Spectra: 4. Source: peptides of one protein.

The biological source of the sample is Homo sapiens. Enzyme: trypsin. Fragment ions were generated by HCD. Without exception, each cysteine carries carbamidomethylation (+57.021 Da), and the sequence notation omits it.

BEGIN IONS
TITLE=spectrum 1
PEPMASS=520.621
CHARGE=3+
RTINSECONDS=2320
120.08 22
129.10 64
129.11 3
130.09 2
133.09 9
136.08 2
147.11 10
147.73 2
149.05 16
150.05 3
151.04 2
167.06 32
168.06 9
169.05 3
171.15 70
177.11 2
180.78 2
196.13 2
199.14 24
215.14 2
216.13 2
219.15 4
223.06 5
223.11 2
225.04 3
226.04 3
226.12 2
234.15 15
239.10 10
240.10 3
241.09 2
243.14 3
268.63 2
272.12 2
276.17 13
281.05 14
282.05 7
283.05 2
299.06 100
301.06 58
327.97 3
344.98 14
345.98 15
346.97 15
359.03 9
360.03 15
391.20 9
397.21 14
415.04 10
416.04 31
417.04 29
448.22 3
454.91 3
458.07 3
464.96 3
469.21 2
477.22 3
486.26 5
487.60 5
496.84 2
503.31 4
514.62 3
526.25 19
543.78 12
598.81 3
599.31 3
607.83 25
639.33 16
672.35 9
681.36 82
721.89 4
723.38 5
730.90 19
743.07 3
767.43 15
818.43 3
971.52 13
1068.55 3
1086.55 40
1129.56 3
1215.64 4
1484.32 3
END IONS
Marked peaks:
147.11: y_1 +K
234.15: y_2 +S
397.21: y_3 +Y
526.25: y_4 +E
639.33: y_5 +L
767.43: y_6 +K
971.52: y_8 +GF
486.26: y_8^2
1086.55: y_9 +D
543.78: y_9^2
607.83: y_10^2 +K
681.36: y_11^2 +F
730.90: y_12^2 +V
487.60: y_12^3
199.14: b_2 +VV
129.10: y_1-18
130.09: y_1-17
216.13: y_2-18
599.31: y_10-17^2
672.35: y_11-18^2
721.89: y_12-18^2
171.15: a_2
514.62: parent-18^3
215.14: int(LE-28)
243.14: int(LE)
276.17: int(FK)
391.20: int(FKD)
448.22: int(FKDG)
120.08: immonium F
136.08: immonium Y
Candidates:
#1 VVFKDGFKLEYSK	near certain, 99%

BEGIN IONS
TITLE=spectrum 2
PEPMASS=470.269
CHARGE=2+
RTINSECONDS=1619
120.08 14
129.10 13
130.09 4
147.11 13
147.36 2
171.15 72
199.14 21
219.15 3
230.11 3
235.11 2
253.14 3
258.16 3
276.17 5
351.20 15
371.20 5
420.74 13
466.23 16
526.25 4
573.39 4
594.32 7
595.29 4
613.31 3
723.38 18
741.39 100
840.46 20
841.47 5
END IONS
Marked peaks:
147.11: y_1 +K
351.20: y_3 +GF
466.23: y_4 +D
594.32: y_5 +K
741.39: y_6 +F
371.20: y_6^2
840.46: y_7 +V
420.74: y_7^2
199.14: b_2 +VV
129.10: y_1-18
130.09: y_1-17
276.17: y_2-18
723.38: y_6-18
171.15: a_2
120.08: immonium F
Candidates:
#1 VVFKDGFK	near certain, 99%

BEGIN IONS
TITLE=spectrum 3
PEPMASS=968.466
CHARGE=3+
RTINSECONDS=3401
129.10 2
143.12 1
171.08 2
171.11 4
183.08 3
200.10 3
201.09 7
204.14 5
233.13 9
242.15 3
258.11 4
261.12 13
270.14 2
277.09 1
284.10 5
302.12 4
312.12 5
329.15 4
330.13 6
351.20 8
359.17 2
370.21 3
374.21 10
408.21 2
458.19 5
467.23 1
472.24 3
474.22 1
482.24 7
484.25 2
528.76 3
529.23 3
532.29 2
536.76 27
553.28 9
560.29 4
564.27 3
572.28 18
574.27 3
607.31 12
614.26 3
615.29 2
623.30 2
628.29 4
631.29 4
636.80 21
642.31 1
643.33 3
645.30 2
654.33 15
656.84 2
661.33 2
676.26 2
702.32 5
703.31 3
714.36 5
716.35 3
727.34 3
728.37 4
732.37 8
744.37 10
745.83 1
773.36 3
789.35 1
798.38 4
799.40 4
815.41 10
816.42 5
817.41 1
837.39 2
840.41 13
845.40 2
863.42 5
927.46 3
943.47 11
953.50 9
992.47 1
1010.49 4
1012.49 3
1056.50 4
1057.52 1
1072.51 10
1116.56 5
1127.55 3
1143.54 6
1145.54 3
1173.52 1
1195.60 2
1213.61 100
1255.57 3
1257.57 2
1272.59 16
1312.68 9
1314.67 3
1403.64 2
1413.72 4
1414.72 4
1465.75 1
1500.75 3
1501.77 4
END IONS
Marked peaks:
204.14: y_2 +GK
351.20: y_3 +F
482.24: y_4 +M
553.28: y_5 +A
654.33: y_6 +T
840.41: y_7 +W
953.50: y_8 +L
1116.56: y_9 +Y
1213.61: y_10 +P
607.31: y_10^2
1312.68: y_11 +V
656.84: y_11^2
1413.72: y_12 +T
1500.75: y_13 +S
171.11: b_2 +VA
242.15: b_3 +A
370.21: b_4 +Q
484.25: b_5 +N
631.29: b_6 +M(ox)
744.37: b_7 +L
815.41: b_8 +A
943.47: b_9 +Q
1072.51: b_10 +E
1143.54: b_11 +A
1272.59: b_12 +E
1403.64: b_13 +M
129.10: y_1-18
1195.60: y_10-18
467.23: b_5-17
614.26: b_6-17
727.34: b_7-17
798.38: b_8-17
1255.57: b_12-17
143.12: a_2
183.08: int(EA-18)
200.10: int(AQ)
201.09: int(EA)
233.13: int(PY-28)
258.11: int(QE)
261.12: int(PY)
329.15: int(AQE)
330.13: int(EAE)
359.17: int(WTA)
374.21: int(PYL)
458.19: int(QEAE)
560.29: int(PYLW)
661.33: int(PYLWT)
732.37: int(PYLWTA)
1414.72: y_12 iso1
Candidates:
#1 VAAQNM(ox)LAQEAEMSTVPYLWTAMFGK	near certain, 99%

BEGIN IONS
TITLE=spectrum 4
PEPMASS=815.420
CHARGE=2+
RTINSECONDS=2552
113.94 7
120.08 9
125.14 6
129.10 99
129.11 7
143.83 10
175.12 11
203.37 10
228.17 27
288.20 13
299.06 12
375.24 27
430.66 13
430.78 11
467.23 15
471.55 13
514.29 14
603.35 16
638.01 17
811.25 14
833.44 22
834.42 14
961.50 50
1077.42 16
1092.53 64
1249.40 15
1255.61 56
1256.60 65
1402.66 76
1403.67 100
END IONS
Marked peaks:
175.12: y_1 +R
288.20: y_2 +L
603.35: y_5 +VSE
833.44: y_7 +TE
961.50: y_8 +Q
1092.53: y_9 +M
1255.61: y_10 +Y
1402.66: y_11 +F
228.17: b_2 +VK
375.24: b_3 +F
120.08: immonium F
1403.67: y_11 iso1
Candidates:
#1 VKFYMQTEVSELR	near certain, 99%

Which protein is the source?
Apoptosis-inducing factor 3 (AIFM3, Q96NN9).

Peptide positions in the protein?
VVFKDGFK (280-287), VVFKDGFKLEYSK (280-292), VKFYMQTEVSELR (389-401), VAAQNMLAQEAEMSTVPYLWTAMFGK (495-520).

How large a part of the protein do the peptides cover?
Sequence coverage: 52/605 residues, 9%.